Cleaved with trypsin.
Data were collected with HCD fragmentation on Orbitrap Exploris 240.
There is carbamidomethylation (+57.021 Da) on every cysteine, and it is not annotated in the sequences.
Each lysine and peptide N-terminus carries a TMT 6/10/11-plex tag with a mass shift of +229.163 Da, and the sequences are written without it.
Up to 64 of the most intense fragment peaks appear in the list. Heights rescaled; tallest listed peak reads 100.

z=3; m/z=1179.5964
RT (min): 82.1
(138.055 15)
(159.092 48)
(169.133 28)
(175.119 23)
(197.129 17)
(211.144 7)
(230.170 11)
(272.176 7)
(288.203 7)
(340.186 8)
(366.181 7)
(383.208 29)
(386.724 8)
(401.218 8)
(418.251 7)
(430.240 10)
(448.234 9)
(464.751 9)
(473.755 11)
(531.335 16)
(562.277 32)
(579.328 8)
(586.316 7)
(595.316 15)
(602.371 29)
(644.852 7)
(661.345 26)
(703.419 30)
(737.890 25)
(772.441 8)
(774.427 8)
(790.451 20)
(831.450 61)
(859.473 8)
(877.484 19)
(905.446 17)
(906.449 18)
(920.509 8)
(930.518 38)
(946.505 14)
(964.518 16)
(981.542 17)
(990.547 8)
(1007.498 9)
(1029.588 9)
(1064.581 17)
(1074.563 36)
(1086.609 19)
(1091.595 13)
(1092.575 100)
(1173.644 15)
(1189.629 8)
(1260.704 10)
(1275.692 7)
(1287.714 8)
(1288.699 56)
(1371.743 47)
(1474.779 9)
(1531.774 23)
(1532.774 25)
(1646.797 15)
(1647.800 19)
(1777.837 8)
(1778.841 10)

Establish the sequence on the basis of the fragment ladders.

Converting the precursor at m/z 1179.5964 (3+) to neutral mass gives 3535.767 Da.

y series, reading in from the C-terminus, initial value water plus a proton (19.018):
y1 175.119: +156.101 = R
y2 288.203: +113.084 = L/I
y3 448.234: +160.031 = C(+57.02)
y4 562.277: +114.043 = N
y5 661.345: +99.068 = V
y6 774.427: +113.082 = L/I
y7 831.450: +57.023 = G
y8 930.518: +99.068 = V
y9 1029.588: +99.070 = V
y10 1086.609: +57.021 = G
y11 1173.644: +87.035 = S
y13 1371.743: +198.099 = perhaps P + T (order unknown)
y14 1531.774: +160.031 = C(+57.02)
y15 1646.797: +115.023 = D
y16 1777.837: +131.040 = M
From the end of the y ladder to the whole peptide (MH+): 1758.94 = a gap, not read here

b-ion ladder, read starting at the N-terminus, from a single proton (1.007):
b2 418.251: +417.244 = perhaps G + M, or S + T, after taking off the terminal +229.16 (order unknown)
b3 531.335: +113.084 = L/I
b4 602.371: +71.036 = A
b5 703.419: +101.048 = T
b6 790.451: +87.032 = S
b7 877.484: +87.033 = S
b8 964.518: +87.034 = S
b9 1092.575: +128.057 = Q
b10 1189.629: +97.054 = P
b11 1288.699: +99.070 = V
b12 1474.779: +186.080 = W

Between the cleavages of b 1474.779 and y 1777.837, by the precursor mass: 285.17 = perhaps V + W (order unknown)

What the steps support is [417.244]LATSSSQPVW[285.17]MDC[198.099]SGVVGLVNCLR; they leave the rest open. Each L may be isoleucine.

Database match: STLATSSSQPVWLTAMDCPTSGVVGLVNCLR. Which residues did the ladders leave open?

- [TMT6plex]-ST: calculated 417.243, observed 417.244
- LTA: calculated 285.169, observed 285.17
- PT: calculated 198.100, observed 198.099
Peptide mass: 3535.768 Da (calculated).

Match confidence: 0.99
Fragment matches:
b9	1092.575
y7	831.450
b11	1288.699
imm(W)	159.092
y13	1371.743
y8	930.518
b9-H2O	1074.563
y4	562.277
b5	703.419
int. PVW	383.208
b4	602.371
int. PV-CO	169.133
y5	661.345
y14 isotope	1532.774
y14	1531.774
y1	175.119
b6	790.451
y10	1086.609
b7	877.484
y15 isotope	1647.800
int. PV	197.129
a9	1064.581
b3	531.335
b8	964.518
y15	1646.797
y11	1173.644
b8-H2O	946.505
tag ion	230.170
y16 isotope	1778.841
a11	1260.704
b12	1474.779
y3	448.234
y9	1029.588
y6	774.427
y16	1777.837
b10	1189.629
b7-H2O	859.473
b6-H2O	772.441
int. WLT	401.218
b2	418.251
y2	288.203